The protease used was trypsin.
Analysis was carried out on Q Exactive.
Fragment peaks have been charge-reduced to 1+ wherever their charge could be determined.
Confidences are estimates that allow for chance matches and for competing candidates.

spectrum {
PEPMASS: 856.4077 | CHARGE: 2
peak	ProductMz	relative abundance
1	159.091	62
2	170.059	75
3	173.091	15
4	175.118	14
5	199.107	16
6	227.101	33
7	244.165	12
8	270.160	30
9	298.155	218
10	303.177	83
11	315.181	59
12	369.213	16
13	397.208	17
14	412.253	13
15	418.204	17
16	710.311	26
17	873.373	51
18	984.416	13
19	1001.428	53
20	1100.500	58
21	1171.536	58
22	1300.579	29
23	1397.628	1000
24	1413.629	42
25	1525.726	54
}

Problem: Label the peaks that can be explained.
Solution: y1 +R at 175.118, y3 +GA at 303.177, y4 +D at 418.204, y6 +YE at 710.311, y7 +Y at 873.373, y8 +Q at 1001.428, y9 +V at 1100.500, y10 +A at 1171.536, y11 +E at 1300.579, y12 +P at 1397.628, y13 +K at 1525.726, b2 +WK at 315.181, b2-17 at 298.155, int PE-28 at 199.107, int PE at 227.101, int PEAV at 397.208, Imm-W at 159.091

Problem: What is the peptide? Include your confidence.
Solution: WKPEAVQYYEDGAR
Posterior probability: 99%
Also possible: nothing close

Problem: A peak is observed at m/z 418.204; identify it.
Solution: m/z 418.204 is due to y4, that is, the last 4 residues (DGAR), charge 1+.

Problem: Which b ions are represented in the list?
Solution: b2.

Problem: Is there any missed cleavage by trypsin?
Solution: Missed cleavages: none.

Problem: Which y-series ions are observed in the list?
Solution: y1, y3, y4, y6, y7, y8, y9, y10, y11, y12 and y13.